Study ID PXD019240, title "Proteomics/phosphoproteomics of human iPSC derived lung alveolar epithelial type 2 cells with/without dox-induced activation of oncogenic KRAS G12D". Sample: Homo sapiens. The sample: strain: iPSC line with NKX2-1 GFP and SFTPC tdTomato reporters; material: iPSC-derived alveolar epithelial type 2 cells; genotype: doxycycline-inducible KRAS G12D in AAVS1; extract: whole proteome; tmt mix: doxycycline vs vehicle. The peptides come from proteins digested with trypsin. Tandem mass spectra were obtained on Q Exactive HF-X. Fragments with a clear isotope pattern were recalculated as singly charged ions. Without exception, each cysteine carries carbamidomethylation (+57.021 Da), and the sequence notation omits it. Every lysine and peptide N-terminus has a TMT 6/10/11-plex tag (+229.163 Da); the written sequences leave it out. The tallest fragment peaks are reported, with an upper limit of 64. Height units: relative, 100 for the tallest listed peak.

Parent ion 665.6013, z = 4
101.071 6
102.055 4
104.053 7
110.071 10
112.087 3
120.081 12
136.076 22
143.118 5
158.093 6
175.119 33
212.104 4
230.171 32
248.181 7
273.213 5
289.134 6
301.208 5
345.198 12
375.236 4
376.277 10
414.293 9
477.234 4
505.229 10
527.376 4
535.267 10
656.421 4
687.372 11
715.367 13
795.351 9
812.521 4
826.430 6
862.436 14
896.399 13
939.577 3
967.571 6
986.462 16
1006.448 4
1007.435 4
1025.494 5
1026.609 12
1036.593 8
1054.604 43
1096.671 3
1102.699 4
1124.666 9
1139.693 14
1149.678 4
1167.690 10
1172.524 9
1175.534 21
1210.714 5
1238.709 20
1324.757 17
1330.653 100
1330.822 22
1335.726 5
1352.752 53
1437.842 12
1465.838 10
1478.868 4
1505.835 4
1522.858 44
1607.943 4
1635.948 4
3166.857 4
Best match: ALIERPSQNNIGIQTMECSLR (0.99)
Monoisotopic mass: 2658.3784 Da
Precursor error: -0.9 ppm
Intensity explained: 45%
From protein: TP53-binding protein 1 (TP53BP1, Q12888)
Residues: 1142-1162
Observed mass: 2658.376 Da
Residues the ladder does not order: P6-Q8, M16-E17, S19-L20
Peaks accounted for:
  101.071 Imm-Q
  102.055 Imm-E
  104.053 Imm-M
  112.087 Imm-R-NH3
  158.093 y1-NH3
  175.119 y1
  230.171 cleaved tag
  273.213 a1
  301.208 b1
  375.236 y3
  414.293 b2
  527.376 b3
  535.267 y4
  656.421 b4
  795.351 y6
  812.521 b5
  896.399 y7
  1006.448 y8-H2O
  1007.435 y8-NH3
  1096.671 a8
  1124.666 b8
  1210.714 a9
  1238.709 b9
  1324.757 a10
  1335.726 b10-NH3
  1352.752 b10
  1437.842 a11
  1465.838 b11
  1505.835 b12-NH3
  1522.858 b12
  1607.943 a13
  1635.948 b13